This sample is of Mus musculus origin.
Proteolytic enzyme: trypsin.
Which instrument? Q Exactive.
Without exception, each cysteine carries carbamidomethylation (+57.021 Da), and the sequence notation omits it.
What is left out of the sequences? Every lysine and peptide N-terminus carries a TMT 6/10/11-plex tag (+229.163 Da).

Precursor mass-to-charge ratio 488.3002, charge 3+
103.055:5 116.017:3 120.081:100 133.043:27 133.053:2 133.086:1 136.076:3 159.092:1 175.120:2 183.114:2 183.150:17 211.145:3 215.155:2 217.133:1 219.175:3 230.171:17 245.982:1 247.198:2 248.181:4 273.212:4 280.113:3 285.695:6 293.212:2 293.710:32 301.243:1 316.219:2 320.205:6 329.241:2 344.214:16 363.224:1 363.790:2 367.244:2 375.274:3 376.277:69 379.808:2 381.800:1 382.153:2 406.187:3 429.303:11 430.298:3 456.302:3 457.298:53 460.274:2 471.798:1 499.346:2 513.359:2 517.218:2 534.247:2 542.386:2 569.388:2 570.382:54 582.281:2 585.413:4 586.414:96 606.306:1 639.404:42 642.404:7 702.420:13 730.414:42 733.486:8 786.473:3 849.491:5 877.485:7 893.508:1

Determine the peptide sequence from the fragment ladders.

The precursor m/z of 488.3002 at charge 3+ translates to a neutral mass of 1461.879 Da.

y ions, from the C-terminus, starting at water plus a proton (19.018):
y1 376.277: +357.259 = K(+229.16)
y3 586.414: +210.137 = a gap (could be L/I + P, in either order)
y4 733.486: +147.072 = F
y5 893.508: +160.022 = C(+57.02)
The last y ion falls 569.38 short of MH+, which corresponds to a gap (residues unknown)

b series (read from the N-terminus; start 1.007, a proton):
b1 344.214: +343.207 = N with the terminal +229.16
b2 457.298: +113.084 = L/I
b3 570.382: +113.084 = L/I
b4 730.414: +160.032 = C(+57.02)
b5 877.485: +147.071 = F
Subtracting water and the last b ion from MH+: 567.39 = a gap (residues unknown)

Result: NLLCF[210.137]K, incomplete where a mass is shown. Mass does not tell L from I, so L stands for either.

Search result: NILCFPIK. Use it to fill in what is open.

210.137 = PI (calculated 210.137)
The whole peptide comes to 1461.878 Da, against 1461.879 measured.

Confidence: 99%
Peak identities: y1 at 376.277, y3 at 586.414, y3++ at 293.710, y4 at 733.486, y4++ at 367.244, y5 at 893.508, b1 at 344.214, b2 at 457.298, b3 at 570.382, b4 at 730.414, b5 at 877.485, y3-NH3 at 569.388, a1 at 316.219, a2 at 429.303, a3 at 542.386, a4 at 702.420, a5 at 849.491, int(PI-CO) at 183.150, int(PI) at 211.145, imm F at 120.081, imm C(cam) at 133.043, intact tag at 230.171